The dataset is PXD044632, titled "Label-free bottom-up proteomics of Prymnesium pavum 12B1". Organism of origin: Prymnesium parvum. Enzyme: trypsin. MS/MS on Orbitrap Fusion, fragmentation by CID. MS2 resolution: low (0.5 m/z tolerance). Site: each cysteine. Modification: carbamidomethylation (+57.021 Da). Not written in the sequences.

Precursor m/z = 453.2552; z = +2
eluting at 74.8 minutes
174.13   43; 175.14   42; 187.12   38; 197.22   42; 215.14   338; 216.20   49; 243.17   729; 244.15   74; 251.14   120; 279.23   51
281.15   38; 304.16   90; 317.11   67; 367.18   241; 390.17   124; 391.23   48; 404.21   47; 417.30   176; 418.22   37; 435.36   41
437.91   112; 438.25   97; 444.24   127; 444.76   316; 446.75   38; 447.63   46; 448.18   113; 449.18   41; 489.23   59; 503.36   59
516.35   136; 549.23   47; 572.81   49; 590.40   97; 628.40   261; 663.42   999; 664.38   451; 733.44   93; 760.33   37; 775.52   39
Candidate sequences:
1) LEFVIER	99%
Mods: none; Molecular formula: C42H68N10O12; Bond coverage: 5 of 6; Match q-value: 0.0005; Observed mass: 904.496 Da; Order not shown by the fragments: L1-E2
Matched peaks:
  175.14 y1+
  304.16 y2+
  417.30 y3+
  516.35 y4+
  663.42 y5+
  243.17 b2+
  390.17 b3+
  489.23 b4+
  775.52 y6-NH3+
  215.14 a2+
  444.24 precursor-H2O++
  418.22 y3+ 13C
  664.38 y5+ 13C